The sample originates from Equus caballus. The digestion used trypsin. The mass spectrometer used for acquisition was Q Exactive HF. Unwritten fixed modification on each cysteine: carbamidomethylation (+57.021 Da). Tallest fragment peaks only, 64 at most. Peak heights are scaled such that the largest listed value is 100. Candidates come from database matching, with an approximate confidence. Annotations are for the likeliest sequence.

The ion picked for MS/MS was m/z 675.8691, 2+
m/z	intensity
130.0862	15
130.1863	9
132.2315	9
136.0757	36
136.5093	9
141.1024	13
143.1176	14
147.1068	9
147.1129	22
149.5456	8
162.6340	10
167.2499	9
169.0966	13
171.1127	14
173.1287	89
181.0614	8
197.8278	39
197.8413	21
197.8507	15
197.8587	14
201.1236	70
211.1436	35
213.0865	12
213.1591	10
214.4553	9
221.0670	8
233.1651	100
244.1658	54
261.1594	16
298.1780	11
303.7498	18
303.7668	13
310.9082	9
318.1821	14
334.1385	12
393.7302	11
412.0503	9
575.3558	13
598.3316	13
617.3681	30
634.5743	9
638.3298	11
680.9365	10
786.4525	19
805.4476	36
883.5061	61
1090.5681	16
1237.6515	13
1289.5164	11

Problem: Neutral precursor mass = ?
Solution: A neutral mass of 1349.724 Da follows from (m/z − 1.00728) × 2.

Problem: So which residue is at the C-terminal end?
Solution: Lysine [K].

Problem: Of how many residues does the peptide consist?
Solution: Residues: 12.

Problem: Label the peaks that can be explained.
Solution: [(147.1129, "y1"), (244.1658, "y2"), (617.3681, "y5"), (805.4476, "y7"), (1090.5681, "y10"), (1237.6515, "y11"), (261.1594, "b2"), (318.1821, "b3"), (130.0862, "y1-NH3"), (233.1651, "a2"), (298.1780, "int(SPL)"), (334.1385, "int(FGE)"), (136.0757, "imm. Y")]

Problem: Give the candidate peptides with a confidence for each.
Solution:
- LFGEVTSPLYPK	very high, 99%